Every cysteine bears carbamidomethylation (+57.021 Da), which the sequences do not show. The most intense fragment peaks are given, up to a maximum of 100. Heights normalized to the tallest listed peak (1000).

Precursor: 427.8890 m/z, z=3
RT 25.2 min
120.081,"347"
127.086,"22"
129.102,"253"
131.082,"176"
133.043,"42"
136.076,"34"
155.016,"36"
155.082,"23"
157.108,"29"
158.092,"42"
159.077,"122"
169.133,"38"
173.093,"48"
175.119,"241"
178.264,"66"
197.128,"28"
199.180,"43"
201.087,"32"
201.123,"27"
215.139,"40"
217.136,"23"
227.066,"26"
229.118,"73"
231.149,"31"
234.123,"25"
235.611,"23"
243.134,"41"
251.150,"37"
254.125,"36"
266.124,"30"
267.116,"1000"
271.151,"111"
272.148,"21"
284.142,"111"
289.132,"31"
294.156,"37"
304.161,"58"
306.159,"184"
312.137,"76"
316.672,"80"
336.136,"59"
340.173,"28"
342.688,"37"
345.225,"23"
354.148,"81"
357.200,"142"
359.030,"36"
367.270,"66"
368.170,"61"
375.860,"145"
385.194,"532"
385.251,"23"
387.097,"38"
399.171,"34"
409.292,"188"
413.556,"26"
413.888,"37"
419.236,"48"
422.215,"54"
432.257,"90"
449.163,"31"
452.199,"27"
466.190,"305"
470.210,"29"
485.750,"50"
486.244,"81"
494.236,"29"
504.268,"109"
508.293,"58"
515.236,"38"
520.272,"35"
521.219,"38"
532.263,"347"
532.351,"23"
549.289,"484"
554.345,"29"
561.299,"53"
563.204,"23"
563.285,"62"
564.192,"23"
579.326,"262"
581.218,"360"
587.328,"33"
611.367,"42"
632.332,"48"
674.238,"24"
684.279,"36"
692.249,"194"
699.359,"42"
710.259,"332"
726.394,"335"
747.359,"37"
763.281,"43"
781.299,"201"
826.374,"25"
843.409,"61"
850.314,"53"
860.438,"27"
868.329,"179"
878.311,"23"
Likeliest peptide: [Carbamyl]-LHQLDAEKER - tentative
Measured neutral mass: 1280.645 Da
Fragment matches: a1 = 129.102, y1-18 = 157.108, y1-17 = 158.092, y1 = 175.119, y4-18(2+) = 272.148, b2 = 294.156, y2 = 304.161, y5(2+) = 316.672, y9(3+) = 375.860, b3 = 422.215, y3 = 432.257, y8-18(2+) = 485.750, y8-17(2+) = 486.244, y4 = 561.299, y9(2+) = 563.285, y5 = 632.332, y6 = 747.359

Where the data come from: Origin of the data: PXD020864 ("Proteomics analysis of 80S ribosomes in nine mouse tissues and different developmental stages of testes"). Species: Mus musculus. Sample conditions: material: testis; time: 4 weeks postnatal; extract: 80S ribosome (monosome) proteins. Protein cleavage by trypsin. Instrument = Orbitrap Fusion Lumos; fragmentation = HCD.